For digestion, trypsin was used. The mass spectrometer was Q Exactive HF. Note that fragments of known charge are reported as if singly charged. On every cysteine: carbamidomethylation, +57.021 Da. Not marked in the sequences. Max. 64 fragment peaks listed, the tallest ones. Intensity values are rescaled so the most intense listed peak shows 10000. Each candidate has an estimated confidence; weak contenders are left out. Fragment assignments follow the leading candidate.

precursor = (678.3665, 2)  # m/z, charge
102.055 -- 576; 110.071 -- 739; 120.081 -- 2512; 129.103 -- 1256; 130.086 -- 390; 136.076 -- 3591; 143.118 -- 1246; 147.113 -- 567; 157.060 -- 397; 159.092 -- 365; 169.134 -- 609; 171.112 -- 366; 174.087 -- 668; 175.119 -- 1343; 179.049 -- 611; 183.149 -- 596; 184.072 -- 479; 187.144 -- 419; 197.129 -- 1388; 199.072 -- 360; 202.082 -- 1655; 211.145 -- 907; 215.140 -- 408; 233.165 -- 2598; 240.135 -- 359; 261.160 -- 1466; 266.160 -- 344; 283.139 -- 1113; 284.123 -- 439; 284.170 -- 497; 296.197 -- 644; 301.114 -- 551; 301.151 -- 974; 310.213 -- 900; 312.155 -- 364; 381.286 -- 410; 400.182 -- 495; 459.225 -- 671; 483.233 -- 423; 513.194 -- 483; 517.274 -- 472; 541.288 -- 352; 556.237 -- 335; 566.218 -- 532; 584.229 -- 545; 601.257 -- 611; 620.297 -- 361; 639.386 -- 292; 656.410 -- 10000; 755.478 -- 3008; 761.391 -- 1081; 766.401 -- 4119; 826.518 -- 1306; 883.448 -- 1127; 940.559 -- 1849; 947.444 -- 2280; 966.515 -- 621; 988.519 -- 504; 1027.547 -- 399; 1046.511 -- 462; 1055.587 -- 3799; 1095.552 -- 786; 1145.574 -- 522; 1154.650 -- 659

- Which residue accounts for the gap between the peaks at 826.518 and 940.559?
  Difference 114.041, in line with asparagine (N) (residue mass 114.043).

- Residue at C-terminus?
  That is arginine (R).

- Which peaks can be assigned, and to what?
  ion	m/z
internal AV-CO	143.12
internal VP-CO	169.13
internal AV	171.11
a2	174.09
y1	175.12
b2-H2O	184.07
internal VP	197.13
b2	202.08
b3-H2O	283.14
b3-NH3	284.12
internal DNA	301.11
b3	301.15
internal VDNA	400.18
b5-NH3	513.19
b6-NH3	584.23
b6	601.26
y6-NH3	639.39
y6	656.41
y7	755.48
y8	826.52
y9	940.56
y10	1055.59
y11	1154.65

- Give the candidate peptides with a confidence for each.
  {"NSVDNAVPSLALR": 0.99}